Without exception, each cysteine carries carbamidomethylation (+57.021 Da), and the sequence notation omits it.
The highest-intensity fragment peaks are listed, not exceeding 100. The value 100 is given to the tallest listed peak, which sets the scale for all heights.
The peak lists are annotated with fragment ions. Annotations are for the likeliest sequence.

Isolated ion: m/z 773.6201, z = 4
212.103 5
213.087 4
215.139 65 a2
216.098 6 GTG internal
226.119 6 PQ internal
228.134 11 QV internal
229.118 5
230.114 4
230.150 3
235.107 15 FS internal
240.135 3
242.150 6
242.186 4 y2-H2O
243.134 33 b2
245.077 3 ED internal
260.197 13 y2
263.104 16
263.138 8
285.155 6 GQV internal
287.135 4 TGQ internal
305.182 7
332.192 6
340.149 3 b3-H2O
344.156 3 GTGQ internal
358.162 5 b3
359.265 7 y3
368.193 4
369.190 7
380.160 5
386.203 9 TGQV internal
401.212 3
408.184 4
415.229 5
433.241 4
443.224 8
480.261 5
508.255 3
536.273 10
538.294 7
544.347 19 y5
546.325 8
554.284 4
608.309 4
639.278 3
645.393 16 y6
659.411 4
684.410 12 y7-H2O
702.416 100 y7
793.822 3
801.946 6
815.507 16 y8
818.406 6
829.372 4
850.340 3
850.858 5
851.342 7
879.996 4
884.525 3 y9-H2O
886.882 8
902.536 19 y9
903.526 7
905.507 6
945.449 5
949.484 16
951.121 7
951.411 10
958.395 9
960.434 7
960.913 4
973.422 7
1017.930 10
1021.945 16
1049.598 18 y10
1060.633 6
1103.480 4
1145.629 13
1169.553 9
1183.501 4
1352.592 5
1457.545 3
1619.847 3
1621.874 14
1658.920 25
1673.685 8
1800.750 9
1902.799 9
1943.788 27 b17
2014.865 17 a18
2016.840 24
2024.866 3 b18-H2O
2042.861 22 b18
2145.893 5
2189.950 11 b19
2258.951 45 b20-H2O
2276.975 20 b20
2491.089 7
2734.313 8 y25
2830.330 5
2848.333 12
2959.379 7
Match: LEDGTEFDSSLPQNQPFVFSLGTGQVIK with a calcium ion in place of two protons (+37.947 Da) (unlocalised) (prob. 40%)
Precursor neutral mass: 3090.451 Da

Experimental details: Source species: Mus musculus. The sample: strain: NOD; material: pancreatic islets. Protease used: trypsin. Spectra were acquired on timsTOF. Fragment peaks have been charge-reduced to 1+ wherever their charge could be determined.